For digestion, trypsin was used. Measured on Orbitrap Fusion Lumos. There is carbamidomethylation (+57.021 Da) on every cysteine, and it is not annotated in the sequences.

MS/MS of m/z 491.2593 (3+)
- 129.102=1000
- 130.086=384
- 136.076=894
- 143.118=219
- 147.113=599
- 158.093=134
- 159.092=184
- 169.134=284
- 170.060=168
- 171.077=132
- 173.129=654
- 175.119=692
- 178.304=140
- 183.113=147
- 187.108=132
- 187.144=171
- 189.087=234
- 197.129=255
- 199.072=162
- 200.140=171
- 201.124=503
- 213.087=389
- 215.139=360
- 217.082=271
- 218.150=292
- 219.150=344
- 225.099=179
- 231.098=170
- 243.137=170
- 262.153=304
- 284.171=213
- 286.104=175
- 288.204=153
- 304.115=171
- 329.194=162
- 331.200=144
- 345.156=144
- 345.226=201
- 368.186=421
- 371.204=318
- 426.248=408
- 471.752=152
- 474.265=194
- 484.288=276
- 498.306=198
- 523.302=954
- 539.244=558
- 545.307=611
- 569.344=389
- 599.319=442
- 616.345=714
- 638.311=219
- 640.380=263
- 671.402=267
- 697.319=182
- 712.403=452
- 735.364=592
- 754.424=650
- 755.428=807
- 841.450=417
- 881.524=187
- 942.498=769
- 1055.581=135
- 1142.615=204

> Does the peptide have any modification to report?
No, there is none to report.

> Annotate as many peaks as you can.
y1	147.113
y2	284.171
y3	371.204
y4	484.288
y5	599.319
y6	712.403
y7	841.450
y8	942.498
y8++	471.752
y9	1055.581
y10	1142.615
b2	201.124
y1-H2O	129.102
y1-NH3	130.086
b2-H2O	183.113
a2	173.129
SES-H2O internal	286.104
SES internal	304.115

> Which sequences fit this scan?
LSESLTELDISHK (99%)

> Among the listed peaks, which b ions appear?
b2.

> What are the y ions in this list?
y1, y2, y3, y4, y5, y6, y7, y8, y9 and y10.